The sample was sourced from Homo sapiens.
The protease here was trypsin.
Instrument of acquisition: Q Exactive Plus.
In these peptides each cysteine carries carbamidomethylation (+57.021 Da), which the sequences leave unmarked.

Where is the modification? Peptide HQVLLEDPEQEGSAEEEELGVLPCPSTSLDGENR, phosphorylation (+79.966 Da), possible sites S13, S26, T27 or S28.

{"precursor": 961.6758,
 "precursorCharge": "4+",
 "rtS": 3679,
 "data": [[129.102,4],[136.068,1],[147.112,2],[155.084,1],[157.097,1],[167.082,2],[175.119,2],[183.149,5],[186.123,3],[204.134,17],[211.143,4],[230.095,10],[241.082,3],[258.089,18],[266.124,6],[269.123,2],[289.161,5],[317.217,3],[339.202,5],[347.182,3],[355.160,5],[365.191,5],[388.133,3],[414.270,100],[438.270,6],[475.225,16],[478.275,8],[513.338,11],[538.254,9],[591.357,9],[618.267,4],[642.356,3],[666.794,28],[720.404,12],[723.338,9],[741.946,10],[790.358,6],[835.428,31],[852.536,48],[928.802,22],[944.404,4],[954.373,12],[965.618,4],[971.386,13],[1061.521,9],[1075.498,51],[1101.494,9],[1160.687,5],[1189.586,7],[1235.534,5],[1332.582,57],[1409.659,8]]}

Evidence: y12(2+) at 666.794, y10 at 1075.498 and y12 at 1332.582. Fits S13. Does not fit S26. The site that agrees with y12(2+) at 666.794, y10 at 1075.498 and y12 at 1332.582 is S13 and not T27. S13 fits y12(2+) at 666.794, y10 at 1075.498 and y12 at 1332.582; the alternative, S28, fails to. The modified residue is S13: HQVLLEDPEQEGS(ph)AEEEELGVLPCPSTSLDGENR.

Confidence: 99%
Peak annotations: 129.10 internal GV-28, 157.10 internal GV, 175.12 y1, 183.15 internal LP-28, 211.14 internal LP, 230.10 internal PC-28, 258.09 internal PC, 266.12 b2, 289.16 y2, 347.18 b3-18, 355.16 internal PEQ, 365.19 b3, 388.13 internal EEE, 475.23 y4, 478.28 b4, 538.25 y10(2+), 591.36 b5, 618.27 y11(2+), 666.79 y12(2+), 720.40 b6, 723.34 y13(2+), 790.36 y7, 835.43 b7, 1061.52 b9, 1075.50 y10, 1101.49 b20-98(2+), 1189.59 b10, 1235.53 y11, 1332.58 y12